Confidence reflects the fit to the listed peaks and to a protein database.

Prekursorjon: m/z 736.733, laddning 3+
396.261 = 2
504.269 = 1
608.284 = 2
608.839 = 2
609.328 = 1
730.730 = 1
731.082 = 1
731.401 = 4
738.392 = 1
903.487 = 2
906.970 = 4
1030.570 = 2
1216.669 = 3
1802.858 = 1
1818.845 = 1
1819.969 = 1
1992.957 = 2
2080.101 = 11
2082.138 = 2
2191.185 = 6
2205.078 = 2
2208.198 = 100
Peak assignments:
504.269	y4
1030.570	y9
1216.669	y10 +W
608.839	y10^2
906.970	y15^2
2080.101	y18 +PGI
396.261	b4
1819.969	b16
730.730	p-H2O^3
2208.198	p
Candidate sequences:
1) KPGIPELQEWKDLVADLEK [0.90]
Modified residues: none
Matched intensity: 84%
Bond coverage: 6 of 18
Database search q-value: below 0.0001

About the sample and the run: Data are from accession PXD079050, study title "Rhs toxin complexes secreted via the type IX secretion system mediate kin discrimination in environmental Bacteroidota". Species of origin: Chryseobacterium nematophagum. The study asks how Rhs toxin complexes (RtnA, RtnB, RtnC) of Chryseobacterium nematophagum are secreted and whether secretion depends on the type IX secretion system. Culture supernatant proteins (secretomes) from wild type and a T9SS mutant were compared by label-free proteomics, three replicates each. Proteolytic enzyme: trypsin. Instrument used: timsTOF HT.